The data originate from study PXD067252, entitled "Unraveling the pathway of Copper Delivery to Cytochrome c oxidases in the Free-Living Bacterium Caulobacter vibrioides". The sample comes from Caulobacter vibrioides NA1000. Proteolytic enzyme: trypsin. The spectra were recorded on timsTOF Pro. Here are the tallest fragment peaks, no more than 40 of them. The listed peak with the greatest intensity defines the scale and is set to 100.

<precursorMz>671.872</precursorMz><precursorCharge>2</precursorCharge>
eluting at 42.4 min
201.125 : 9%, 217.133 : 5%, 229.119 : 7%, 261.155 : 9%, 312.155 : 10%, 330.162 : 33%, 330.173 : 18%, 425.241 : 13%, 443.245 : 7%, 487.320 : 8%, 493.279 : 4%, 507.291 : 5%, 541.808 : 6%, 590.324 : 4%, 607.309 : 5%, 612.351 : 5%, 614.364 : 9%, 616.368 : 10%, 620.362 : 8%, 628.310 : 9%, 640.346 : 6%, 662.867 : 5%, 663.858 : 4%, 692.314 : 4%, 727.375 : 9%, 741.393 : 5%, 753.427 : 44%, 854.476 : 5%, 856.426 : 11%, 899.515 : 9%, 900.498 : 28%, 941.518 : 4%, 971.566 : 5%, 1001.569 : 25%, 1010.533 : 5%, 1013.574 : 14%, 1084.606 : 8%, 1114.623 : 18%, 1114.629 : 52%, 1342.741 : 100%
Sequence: DITLFHELLNK
Estimated probability: 99%
Formula: C62H99N15O18
Backbone bonds with an ion: 8 of 10
Protein match: Lysophospholipid acyltransferase (CCNA_03647, A0A0H3CCR3)
Organism: Caulobacter vibrioides
Measured neutral mass: 1341.729 Da
Order not shown by the fragments: N10-K11
Explained peaks:
- 201.125: a2
- 229.119: b2
- 261.155: y2
- 312.155: b3-H2O
- 330.162: b3
- 425.241: b4-H2O
- 443.245: b4
- 487.320: y4
- 493.279: int HELL
- 507.291: y8++
- 541.808: b9++
- 590.324: b5
- 614.364: y10++
- 616.368: y5
- 662.867: precursor-H2O++
- 727.375: b6
- 753.427: y6
- 856.426: b7
- 900.498: y7
- 1013.574: y8
- 1114.623: y9
- 1342.741: precursor